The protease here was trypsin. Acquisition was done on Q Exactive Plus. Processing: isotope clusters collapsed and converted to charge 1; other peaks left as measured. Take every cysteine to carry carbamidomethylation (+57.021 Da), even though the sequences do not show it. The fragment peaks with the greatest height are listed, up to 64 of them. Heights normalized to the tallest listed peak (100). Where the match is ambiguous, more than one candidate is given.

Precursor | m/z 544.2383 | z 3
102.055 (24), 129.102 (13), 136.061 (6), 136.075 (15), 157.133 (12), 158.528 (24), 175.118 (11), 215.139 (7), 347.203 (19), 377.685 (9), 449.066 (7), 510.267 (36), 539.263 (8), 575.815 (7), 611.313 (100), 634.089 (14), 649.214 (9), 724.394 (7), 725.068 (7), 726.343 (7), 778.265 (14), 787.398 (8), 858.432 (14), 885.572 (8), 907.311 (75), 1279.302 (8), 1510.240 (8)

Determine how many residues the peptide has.
A total of 13 residues.

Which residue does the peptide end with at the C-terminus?
Arginine, R.

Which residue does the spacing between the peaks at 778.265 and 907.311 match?
Delta = 129.046; match: glutamate (E) (residue mass 129.043).

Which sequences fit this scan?
RM(ox)DDDEEITYTAR
Match confidence: confident, 99%

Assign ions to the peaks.
y1	175.12
y3	347.20
y4	510.27
y5	611.31
y6	724.39
b6	778.27
b7	907.31
internal IT	215.14
E immonium	102.06
Y immonium	136.08

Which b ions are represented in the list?
b6 and b7.